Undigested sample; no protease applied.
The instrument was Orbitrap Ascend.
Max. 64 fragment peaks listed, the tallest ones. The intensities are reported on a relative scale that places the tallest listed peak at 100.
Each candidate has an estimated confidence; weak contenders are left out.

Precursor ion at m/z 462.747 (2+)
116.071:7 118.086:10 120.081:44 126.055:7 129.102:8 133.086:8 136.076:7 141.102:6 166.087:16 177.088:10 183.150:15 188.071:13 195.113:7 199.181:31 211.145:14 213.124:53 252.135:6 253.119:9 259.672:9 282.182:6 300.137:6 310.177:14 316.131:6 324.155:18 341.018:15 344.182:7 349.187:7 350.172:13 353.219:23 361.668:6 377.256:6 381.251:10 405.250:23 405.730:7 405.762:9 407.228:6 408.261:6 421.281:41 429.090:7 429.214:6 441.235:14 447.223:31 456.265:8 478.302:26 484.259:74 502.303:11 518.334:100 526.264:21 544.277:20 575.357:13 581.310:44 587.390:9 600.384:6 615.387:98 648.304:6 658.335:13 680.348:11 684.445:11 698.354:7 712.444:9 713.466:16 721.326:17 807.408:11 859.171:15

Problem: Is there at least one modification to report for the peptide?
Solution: No, none to report.

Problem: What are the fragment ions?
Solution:
mz,ion
118.09,y1
300.14,b3
344.18,y3
441.24,y4
456.27,a5
484.26,b5
581.31,b6
807.41,b8

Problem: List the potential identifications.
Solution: MPALAPPEV
ID confidence: 90%
Another precursor seems to contribute: ILGPPPPSF, 2+, precursor 462.76. Ions: y1 166.09, y2 253.12, y3 350.17, b4 381.25, y4 447.22, b5 478.30, y5 544.28, b6 575.36, y7 698.35